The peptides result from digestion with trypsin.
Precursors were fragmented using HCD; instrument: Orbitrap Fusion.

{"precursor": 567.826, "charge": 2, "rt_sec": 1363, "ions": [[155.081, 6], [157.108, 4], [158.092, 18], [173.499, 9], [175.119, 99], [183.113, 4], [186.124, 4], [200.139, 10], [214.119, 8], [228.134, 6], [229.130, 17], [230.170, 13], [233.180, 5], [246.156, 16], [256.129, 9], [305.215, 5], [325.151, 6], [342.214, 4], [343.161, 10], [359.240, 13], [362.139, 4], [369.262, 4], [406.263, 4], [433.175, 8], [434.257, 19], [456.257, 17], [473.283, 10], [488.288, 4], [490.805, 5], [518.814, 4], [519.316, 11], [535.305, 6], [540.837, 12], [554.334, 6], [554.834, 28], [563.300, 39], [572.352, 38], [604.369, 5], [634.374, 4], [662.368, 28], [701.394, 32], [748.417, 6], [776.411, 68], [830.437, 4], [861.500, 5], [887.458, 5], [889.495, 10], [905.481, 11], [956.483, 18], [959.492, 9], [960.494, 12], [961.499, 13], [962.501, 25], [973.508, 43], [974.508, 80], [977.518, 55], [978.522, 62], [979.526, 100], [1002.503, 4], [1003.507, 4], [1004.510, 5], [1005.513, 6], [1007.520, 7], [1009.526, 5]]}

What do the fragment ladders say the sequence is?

Precursor neutral mass is 1133.637 Da (m/z 567.826, charge state 2+).

Stepping through the y ions from the C-terminus, beginning from water plus a proton (19.018):
y1 175.119: +156.101 = R
y2 246.156: +71.037 = A
y3 359.240: +113.084 = L/I
y4 473.283: +114.043 = N
y5 572.352: +99.069 = V
y6 701.394: +129.042 = E
Between the last y ion and the whole peptide (MH+): 433.25 = E with the terminal +304.21

b ladder, starting at 1.007 for a proton, read from the N-terminus:
b1 434.257: +433.250 = E with the terminal +304.21
b2 563.300: +129.043 = E
b3 662.368: +99.068 = V
b4 776.411: +114.043 = N
b5 889.495: +113.084 = L/I
From: last b ion; to: whole peptide (MH+ - H2O); difference: 227.14 = a gap consistent with A + R, or L/I + N, or Q + V

Sequence matched: [TMTpro]-EEVNIAR (theoretical mass 1133.637 Da). The mass differences alone cannot distinguish L from I.

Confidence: very high
Fragment ions:
* 157.108 = y1-H2O
* 158.092 = y1-NH3
* 175.119 = y1
* 229.130 = y2-NH3
* 246.156 = y2
* 305.215 = whole tag
* 325.151 = int EVN-H2O
* 342.214 = y3-NH3
* 343.161 = int EVN
* 359.240 = y3
* 406.263 = a1
* 434.257 = b1
* 456.257 = y4-NH3
* 473.283 = y4
* 535.305 = a2
* 563.300 = b2
* 572.352 = y5
* 634.374 = a3
* 662.368 = b3
* 701.394 = y6
* 748.417 = a4
* 776.411 = b4
* 861.500 = a5
* 889.495 = b5